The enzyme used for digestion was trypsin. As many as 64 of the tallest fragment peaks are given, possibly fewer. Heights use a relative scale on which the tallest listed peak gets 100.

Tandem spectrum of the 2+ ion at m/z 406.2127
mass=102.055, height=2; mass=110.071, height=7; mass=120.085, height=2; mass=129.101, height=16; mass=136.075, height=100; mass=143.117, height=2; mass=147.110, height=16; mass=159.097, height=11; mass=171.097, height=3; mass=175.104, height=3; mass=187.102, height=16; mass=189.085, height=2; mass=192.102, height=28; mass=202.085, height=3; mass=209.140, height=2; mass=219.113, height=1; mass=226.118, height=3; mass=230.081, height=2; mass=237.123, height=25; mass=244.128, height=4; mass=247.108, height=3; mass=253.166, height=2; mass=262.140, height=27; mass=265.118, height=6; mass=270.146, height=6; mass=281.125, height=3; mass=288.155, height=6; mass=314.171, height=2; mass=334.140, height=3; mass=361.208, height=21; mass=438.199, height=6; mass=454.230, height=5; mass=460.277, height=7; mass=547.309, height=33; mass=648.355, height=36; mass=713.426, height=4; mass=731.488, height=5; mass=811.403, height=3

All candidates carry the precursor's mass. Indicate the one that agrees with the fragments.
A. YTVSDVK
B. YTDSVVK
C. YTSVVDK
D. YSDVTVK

Select C (YTSVVDK). b and y ion matches: 4 for A, 3 for B, 6 for C and 1 for D.

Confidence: 0.99
What each peak is: y1-H2O at 129.101, immonium Y at 136.075, int TS at 189.085, a2 at 237.123, y2-H2O at 244.128, b2-H2O at 247.108, y2 at 262.140, b2 at 265.118, int TSV-H2O at 270.146, int TSV at 288.155, int VVD at 314.171, b3-H2O at 334.140, y3 at 361.208, y4 at 460.277, y5 at 547.309, y6 at 648.355